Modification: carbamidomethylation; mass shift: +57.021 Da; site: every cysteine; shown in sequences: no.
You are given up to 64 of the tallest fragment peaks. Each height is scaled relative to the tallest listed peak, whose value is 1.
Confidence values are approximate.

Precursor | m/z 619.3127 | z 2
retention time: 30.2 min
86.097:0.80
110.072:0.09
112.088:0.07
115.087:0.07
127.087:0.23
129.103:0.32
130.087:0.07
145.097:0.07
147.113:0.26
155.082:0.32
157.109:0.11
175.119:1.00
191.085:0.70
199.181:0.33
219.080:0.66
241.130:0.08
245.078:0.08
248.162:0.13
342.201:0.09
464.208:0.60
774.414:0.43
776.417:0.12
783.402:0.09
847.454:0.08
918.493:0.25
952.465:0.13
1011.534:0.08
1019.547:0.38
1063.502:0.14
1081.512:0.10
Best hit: REFIIDSSDR
Confidence: probable
Monoisotopic mass: 1236.6099 Da | Precursor mass error: +0.8 ppm | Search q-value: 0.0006 | Measured neutral mass: 1236.611 Da | Order not fixed by the main ion series: F3-D6, S7-D9
Assignments:
86.097:0.80 [imm(L/I)]
110.072:0.09 [unknown]
112.088:0.07 [imm(R-NH3)]
115.087:0.07 [unknown]
127.087:0.23 [unknown]
129.103:0.32 [unknown]
130.087:0.07 [unknown]
145.097:0.07 [unknown]
147.113:0.26 [unknown]
155.082:0.32 [unknown]
157.109:0.11 [y1-H2O+]
175.119:1.00 [y1+]
191.085:0.70 [unknown]
199.181:0.33 [unknown]
219.080:0.66 [unknown]
241.130:0.08 [unknown]
245.078:0.08 [unknown]
248.162:0.13 [unknown]
342.201:0.09 [internal IID]
464.208:0.60 [y4+]
774.414:0.43 [b6+]
776.417:0.12 [unknown]
783.402:0.09 [unknown]
847.454:0.08 [unknown]
918.493:0.25 [unknown]
952.465:0.13 [y8+]
1011.534:0.08 [unknown]
1019.547:0.38 [unknown]
1063.502:0.14 [b9+]
1081.512:0.10 [y9+]

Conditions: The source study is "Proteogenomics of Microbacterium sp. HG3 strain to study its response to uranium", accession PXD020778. Sample: Microbacterium sp. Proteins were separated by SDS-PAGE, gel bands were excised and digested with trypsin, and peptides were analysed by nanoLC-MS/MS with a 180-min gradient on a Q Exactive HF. Conditions of this sample: strain: HG3. Peptides were produced with trypsin as the protease. Data acquired on Q Exactive HF.